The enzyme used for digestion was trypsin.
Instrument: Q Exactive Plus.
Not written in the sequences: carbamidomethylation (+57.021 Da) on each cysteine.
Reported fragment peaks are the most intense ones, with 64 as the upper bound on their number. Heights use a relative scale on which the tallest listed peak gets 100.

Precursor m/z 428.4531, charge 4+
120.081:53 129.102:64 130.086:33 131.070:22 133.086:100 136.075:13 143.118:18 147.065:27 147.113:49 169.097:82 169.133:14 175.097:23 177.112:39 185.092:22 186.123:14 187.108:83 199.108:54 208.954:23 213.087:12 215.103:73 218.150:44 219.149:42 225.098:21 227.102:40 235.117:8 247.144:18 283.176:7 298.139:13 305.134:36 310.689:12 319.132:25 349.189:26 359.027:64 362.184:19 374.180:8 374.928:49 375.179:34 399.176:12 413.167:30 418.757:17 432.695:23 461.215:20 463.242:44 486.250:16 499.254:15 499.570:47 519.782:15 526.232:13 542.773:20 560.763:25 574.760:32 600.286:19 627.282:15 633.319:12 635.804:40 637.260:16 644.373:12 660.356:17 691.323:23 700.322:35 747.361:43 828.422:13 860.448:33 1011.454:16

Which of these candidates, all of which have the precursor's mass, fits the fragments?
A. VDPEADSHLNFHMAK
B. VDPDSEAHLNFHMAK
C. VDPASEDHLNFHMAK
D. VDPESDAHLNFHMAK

Answer: A
How many b and y ions match? 17 for A, 13 for B, 13 for C and 14 for D.

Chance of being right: 99%
Identified fragments: 120.081 -> imm(F), 129.102 -> y1-H2O, 130.086 -> y1-NH3, 147.113 -> y1, 175.097 -> y3²⁺, 187.108 -> a2, 215.103 -> b2, 218.150 -> y2, 235.117 -> y4-NH3²⁺, 298.139 -> internal-PEA, 349.189 -> y3, 362.184 -> y9³⁺, 374.180 -> y6²⁺, 374.928 -> y13⁴⁺, 375.179 -> y13⁴⁺+i, 399.176 -> internal-NFH, 413.167 -> internal-DPEA, 486.250 -> y4, 499.254 -> y8²⁺, 499.570 -> y13³⁺, 542.773 -> y9²⁺, 600.286 -> y10²⁺, 627.282 -> y11-NH3²⁺, 633.319 -> y5, 635.804 -> y11²⁺, 637.260 -> internal-PEADSH, 691.323 -> y12-H2O²⁺, 700.322 -> y12²⁺, 747.361 -> y6, 860.448 -> y7